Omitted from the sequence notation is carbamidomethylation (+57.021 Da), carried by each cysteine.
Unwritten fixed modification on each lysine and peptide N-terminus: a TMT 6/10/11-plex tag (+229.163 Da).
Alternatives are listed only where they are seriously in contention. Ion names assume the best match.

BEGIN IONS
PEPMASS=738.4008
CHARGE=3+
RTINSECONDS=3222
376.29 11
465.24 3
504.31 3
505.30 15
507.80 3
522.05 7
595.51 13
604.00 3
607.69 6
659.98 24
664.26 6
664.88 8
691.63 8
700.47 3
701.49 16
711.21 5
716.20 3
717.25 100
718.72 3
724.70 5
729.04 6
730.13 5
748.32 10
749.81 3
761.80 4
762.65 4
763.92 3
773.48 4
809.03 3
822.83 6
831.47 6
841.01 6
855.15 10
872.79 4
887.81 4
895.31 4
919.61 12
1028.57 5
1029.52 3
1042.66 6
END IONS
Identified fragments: 376.29 is y1, 505.30 is y2, 748.32 is y4, 895.31 is y5, 1042.66 is b7, 522.05 is b7^2+, 595.51 is b8^2+, 659.98 is b9^2+, 855.15 is b12^2+, 919.61 is b13^2+
Proposed peptide: RELLMGIFEM(ox)GWEK (prob. 99%)
Molecular formula: C95[13C]8H163N21[15N]2O26S2
Matched intensity: 32%
Bonds covered: 6 of 13
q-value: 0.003
Protein: Probable ATP-dependent RNA helicase DDX6 (DDX6, P26196)
Protein positions: 105-118
Organism: Homo sapiens
Measured neutral mass: 2212.181 Da

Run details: organism=Homo sapiens. Sample conditions: material: cell line lysate. Digested with trypsin. Data were collected with CID fragmentation on Orbitrap Fusion. The fragment scans are low resolution (about ±0.5 m/z).